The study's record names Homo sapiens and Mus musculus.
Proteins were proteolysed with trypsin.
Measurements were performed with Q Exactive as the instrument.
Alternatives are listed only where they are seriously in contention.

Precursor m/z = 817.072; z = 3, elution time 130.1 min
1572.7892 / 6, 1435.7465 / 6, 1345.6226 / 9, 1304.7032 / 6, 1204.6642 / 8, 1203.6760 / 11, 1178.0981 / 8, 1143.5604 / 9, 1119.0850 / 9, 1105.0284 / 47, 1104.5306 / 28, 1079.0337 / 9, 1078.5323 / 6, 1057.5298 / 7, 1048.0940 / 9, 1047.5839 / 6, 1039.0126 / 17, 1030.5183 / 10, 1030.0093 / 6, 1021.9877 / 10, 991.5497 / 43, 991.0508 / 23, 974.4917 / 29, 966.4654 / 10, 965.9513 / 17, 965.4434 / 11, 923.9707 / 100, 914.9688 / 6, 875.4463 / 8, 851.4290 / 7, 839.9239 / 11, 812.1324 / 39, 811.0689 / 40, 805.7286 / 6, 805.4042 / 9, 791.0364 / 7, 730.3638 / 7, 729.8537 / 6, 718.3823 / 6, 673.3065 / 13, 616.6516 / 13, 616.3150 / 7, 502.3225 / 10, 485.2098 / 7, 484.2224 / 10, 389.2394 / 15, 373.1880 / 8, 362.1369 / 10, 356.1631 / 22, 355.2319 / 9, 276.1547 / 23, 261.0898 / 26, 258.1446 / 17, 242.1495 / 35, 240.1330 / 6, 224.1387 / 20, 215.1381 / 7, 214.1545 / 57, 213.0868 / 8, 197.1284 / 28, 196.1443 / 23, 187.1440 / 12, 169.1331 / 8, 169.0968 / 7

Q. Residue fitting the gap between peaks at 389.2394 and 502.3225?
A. Gap of 113.0831 observed, consistent with residue mass 113.0841 for leucine or isoleucine (L/I).

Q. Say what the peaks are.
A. y2+ +EK 276.15, y3+ +I 389.24, y4+ +I 502.32, y10+ 1203.68, y11+ +T 1304.70, y12+ +M 1435.75, y12++ 718.38, y14++ +NE 839.92, y15++ +A 875.45, y16++ +P 923.97, y17++ +T 974.49, y18++ +E 1039.01, y19++ +M 1104.53, b2+ +QL 242.15, b3+ +M 373.19, y2-H2O+ 258.14, y16-H2O++ 914.97, y18-H2O++ 1030.01, b2-H2O+ 224.14, b3-NH3+ 356.16, b4-H2O+ 484.22, b4-NH3+ 485.21, b17-H2O++ 965.44, b18-H2O++ 1021.99, b19-H2O++ 1078.53, a2+ 214.15, precursor-H2O+++ 811.07, internal PA 169.10, internal ME 261.09, internal MET 362.14, b17-H2O++ isotope 965.95, y18-H2O++ isotope 1030.52, b19-H2O++ isotope 1079.03, y19++ isotope 1105.03

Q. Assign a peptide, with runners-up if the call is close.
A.
  QLMETPANEMTPTRFAEIIEK (prob. 99%)

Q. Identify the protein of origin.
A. Cytosol aminopeptidase (LAP3, P28838, Homo sapiens), residues 201 to 221.

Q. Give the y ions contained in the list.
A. y2, y3, y4, y10, y11, y12, y14, y15, y16, y17, y18 and y19.